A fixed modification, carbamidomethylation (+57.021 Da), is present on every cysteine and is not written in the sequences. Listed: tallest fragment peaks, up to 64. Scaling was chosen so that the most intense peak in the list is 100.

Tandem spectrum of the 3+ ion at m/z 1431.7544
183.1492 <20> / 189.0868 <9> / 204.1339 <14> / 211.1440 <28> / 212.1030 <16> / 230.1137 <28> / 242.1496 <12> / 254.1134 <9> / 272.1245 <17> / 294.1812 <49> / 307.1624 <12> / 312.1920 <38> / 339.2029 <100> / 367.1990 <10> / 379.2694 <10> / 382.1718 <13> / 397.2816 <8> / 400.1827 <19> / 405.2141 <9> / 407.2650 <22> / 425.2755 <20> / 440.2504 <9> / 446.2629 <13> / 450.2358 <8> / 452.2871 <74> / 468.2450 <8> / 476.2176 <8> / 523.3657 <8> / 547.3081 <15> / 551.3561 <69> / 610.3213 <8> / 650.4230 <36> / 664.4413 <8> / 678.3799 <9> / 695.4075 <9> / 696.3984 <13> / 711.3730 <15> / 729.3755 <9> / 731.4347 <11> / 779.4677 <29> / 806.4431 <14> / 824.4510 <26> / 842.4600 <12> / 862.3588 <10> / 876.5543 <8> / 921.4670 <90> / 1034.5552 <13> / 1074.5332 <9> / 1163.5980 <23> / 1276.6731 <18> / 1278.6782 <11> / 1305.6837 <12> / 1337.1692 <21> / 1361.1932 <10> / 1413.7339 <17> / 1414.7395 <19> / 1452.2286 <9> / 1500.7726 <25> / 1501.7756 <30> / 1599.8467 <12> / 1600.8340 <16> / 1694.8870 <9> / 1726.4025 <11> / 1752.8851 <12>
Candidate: STTQPLTLPLQLVVEPAAGTTM[Oxidation]SELVVSHIELPNYTE[Methyl]VGK
Certainty: 0.35
Next best: none in contention
Peak assignments: 189.0868: b2 | 204.1339: y2 | 212.1030: internal AGT-H2O | 230.1137: internal AGT | 272.1245: b3-H2O | 294.1812: internal PLT-H2O | 312.1920: internal PLT | 339.2029: internal QPL | 400.1827: b4-H2O | 425.2755: internal PLTL | 440.2504: internal TQPL | 446.2629: y4 | 452.2871: internal LPLQ | 547.3081: y5 | 551.3561: internal PLQLV | 610.3213: b6-H2O | 650.4230: internal PLQLVV | 711.3730: b7-H2O | 729.3755: b7 | 824.4510: b8-H2O | 842.4600: b8 | 921.4670: y8 | 1034.5552: y9 | 1163.5980: y10 | 1276.6731: y11 | 1337.1692: y25(2+) | 1413.7339: y12 | 1414.7395: y12+i | 1500.7726: y13 | 1501.7756: y13+i | 1599.8467: y14 | 1726.4025: y32(2+)

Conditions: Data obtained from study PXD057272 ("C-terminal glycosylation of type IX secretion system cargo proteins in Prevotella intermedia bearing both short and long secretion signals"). Species of origin: Prevotella intermedia ATCC 25611 = DSM 20706. Experimental condition: strain: ATCC 25611; medium: brain-heart infusion and tryptic soy broth with hemin, vitamin K and cysteine; time: 24 h growth. Digestion of the proteins employed trypsin. These spectra were measured on Orbitrap Fusion Lumos.